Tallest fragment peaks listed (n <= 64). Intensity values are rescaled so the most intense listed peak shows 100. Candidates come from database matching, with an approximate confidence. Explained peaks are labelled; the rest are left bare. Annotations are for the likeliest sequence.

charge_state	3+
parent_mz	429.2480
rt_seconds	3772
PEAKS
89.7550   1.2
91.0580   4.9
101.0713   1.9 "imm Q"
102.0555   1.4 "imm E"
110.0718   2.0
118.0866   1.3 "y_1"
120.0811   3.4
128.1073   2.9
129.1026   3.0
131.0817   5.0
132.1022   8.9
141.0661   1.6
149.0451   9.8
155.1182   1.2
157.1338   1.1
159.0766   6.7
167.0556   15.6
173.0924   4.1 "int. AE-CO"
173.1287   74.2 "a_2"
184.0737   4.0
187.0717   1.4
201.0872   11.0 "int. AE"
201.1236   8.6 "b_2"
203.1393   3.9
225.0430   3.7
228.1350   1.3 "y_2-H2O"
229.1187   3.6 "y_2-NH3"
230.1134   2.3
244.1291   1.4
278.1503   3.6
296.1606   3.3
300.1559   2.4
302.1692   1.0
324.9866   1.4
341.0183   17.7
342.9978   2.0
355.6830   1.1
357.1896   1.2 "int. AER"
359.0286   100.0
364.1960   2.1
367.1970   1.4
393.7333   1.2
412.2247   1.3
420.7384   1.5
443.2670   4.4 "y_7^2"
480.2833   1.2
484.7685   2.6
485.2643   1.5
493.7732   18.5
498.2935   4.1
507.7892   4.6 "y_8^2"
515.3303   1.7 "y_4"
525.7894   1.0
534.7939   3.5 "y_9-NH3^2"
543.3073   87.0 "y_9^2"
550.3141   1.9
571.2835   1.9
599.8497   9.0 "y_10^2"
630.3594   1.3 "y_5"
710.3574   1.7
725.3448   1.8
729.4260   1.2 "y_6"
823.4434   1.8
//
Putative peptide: SLAERVDRLQV
Certainty: confident, 99%
Competing matches: none
Mods: none | Formula: C54H96N18O18 | Monoisotopic mass: 1284.7150 Da | Error: +5.6 ppm | Bond coverage: 8 of 10 | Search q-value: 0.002 | Taxon: Homo sapiens | Precursor neutral mass: 1284.722 Da | Order taken from the database: R8-Q10

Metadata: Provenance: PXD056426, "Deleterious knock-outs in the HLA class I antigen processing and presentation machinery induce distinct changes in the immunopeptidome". The biological source of the sample is Homo sapiens. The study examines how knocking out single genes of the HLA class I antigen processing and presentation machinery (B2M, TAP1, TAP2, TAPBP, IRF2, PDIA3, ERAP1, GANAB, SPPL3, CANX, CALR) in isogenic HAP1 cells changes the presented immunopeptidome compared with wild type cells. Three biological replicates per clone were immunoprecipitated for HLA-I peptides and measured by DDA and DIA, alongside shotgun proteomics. HLA-I complexes immunoprecipitated with cross-linked W6/32 antibody from 10^8 cells, C18 desalting, iRT spike-in; Easy-nLC 1200 with 450 mm C18 column, 120 min gradient, Q Exactive HF-X, DDA Top20 and DIA. Recorded for this sample: strain: HAP1; material: cultured cells; extract: HLA class I immunopeptides (W6/32 immunoprecipitation). A protease was not used on the sample before the peptides were measured. The spectra were recorded with HCD fragmentation.